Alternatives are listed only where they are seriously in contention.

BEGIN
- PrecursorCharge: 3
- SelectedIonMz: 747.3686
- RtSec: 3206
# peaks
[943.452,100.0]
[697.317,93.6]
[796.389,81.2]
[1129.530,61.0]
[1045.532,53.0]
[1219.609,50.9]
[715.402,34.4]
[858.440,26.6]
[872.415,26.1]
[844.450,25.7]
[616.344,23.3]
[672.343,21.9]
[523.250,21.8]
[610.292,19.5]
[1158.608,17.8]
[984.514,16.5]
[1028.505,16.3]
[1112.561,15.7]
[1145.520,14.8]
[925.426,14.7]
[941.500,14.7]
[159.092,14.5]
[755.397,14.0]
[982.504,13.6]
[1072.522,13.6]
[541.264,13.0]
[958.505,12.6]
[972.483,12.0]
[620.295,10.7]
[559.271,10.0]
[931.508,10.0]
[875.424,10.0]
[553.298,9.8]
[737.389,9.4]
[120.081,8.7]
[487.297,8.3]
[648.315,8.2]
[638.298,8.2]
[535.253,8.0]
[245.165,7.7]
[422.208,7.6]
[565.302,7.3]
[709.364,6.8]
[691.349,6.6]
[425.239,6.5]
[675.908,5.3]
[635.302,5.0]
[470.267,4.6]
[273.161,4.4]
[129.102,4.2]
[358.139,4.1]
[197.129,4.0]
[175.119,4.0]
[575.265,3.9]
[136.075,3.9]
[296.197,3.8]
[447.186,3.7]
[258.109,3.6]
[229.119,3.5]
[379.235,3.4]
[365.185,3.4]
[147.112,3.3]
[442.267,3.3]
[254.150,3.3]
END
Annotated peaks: [(120.081, "imm. F"), (129.102, "y1-H2O"), (147.112, "y1"), (159.092, "imm. W"), (197.129, "int. PV"), (229.119, "int. VE"), (254.150, "b3-H2O"), (258.109, "int. EQ"), (296.197, "int. PVV"), (365.185, "y3"), (422.208, "y4"), (425.239, "int. EPVV"), (523.250, "y5"), (541.264, "b6-H2O"), (553.298, "int. PVVEQ"), (559.271, "b6"), (610.292, "y6"), (620.295, "y11-H2O(2+)"), (697.317, "y7"), (737.389, "b8-H2O"), (755.397, "b8"), (796.389, "y8"), (943.452, "y9"), (1129.530, "y10")]
Proposed peptides:
1. SALGTEPVVEQWFVSSTGSMK, 99%
PTMs: none | Molecular formula: C99H154N24O33S | Theoretical neutral mass: 2239.0831 Da | Precursor mass error: +0.4 ppm | Share of listed intensity explained: 48% | Bonds covered: 11 of 20 | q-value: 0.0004 | Precursor neutral mass: 2239.084 Da | Stretches of unproven order: S1-E6, P7-V8, V9-Q11, S19-M20

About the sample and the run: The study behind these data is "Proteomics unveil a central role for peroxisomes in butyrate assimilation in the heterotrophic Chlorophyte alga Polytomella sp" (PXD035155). The sample was obtained from Polytomella sp. SAG 198.80. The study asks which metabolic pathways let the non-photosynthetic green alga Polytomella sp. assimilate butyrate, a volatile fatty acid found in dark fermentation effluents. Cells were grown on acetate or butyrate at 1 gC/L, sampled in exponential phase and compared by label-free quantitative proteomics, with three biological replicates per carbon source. Sample details: strain: SAG 198.80; material: cells; medium: HAP medium with acetate (1 gC/L); time: exponential growth phase. Peptides were produced with trypsin as the protease. Instrument = Q Exactive HF.